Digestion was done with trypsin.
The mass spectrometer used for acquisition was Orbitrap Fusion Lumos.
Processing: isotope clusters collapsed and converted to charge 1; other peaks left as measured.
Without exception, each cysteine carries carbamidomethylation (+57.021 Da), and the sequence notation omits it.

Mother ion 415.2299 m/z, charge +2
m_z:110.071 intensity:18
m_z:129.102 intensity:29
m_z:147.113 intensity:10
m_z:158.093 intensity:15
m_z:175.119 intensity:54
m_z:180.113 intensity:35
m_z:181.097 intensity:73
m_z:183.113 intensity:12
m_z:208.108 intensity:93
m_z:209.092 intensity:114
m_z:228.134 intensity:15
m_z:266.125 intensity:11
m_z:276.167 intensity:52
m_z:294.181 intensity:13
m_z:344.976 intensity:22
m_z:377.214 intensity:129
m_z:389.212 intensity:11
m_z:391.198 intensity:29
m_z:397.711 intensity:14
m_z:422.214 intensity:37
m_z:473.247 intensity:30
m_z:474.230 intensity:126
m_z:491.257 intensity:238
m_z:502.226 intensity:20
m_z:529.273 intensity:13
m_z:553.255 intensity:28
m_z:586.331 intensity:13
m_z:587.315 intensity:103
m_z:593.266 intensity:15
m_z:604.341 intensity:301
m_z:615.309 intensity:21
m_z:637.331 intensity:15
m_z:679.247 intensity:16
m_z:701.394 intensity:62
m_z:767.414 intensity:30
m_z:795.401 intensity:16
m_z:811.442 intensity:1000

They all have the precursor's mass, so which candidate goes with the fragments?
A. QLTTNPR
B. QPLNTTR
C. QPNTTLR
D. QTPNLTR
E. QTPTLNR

Answer: B, QPLNTTR. b and y ions that find a matching peak: 2 for A, 6 for B, 3 for C, 3 for D and 2 for E.

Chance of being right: 99%
Fragment matches: 158.093 is y1-NH3, 175.119 is y1, 208.108 is b2-H2O, 209.092 is b2-NH3, 228.134 is int LN, 276.167 is y2, 377.214 is y3, 473.247 is y4-H2O, 474.230 is y4-NH3, 491.257 is y4, 586.331 is y5-H2O, 587.315 is y5-NH3, 604.341 is y5, 637.331 is b6-H2O, 701.394 is y6